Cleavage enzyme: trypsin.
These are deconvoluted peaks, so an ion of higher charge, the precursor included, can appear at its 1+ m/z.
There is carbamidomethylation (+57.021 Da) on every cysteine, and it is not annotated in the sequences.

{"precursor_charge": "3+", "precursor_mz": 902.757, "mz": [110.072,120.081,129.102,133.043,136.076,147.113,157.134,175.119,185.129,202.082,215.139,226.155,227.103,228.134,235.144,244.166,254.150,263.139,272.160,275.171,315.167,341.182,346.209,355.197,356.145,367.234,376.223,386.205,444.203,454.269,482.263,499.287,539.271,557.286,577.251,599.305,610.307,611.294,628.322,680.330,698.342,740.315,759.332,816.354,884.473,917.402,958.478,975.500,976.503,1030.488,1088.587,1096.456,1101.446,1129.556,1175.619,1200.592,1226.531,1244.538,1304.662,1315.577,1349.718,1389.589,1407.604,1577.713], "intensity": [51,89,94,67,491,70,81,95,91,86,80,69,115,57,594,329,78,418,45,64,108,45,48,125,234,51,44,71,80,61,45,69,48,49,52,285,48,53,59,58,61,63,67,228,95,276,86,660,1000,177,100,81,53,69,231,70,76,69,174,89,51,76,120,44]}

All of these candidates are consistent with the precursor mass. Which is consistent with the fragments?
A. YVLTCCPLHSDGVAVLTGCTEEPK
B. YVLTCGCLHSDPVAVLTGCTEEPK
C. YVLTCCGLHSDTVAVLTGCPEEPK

Final answer: C, YVLTCCGLHSDTVAVLTGCPEEPK. b and y ion matches: 4 for A, 4 for B and 13 for C.

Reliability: 99%
Fragment annotation: 110.072 = imm(H), 129.102 = y1-H2O, 133.043 = imm(C(cam)), 136.076 = imm(Y), 147.113 = y1, 215.139 = int. LT, 226.155 = y2-H2O, 227.103 = int. PE, 235.144 = a2, 244.166 = y2, 254.150 = int. TVA-H2O, 263.139 = b2, 272.160 = int. TVA, 355.197 = y3-H2O, 356.145 = int. PEE, 376.223 = b3, 599.305 = y5, 759.332 = y6, 816.354 = y7, 917.402 = y8, 1030.488 = y9, 1129.556 = y10, 1200.592 = y11, 1389.589 = b12-H2O, 1407.604 = b12, 1577.713 = b14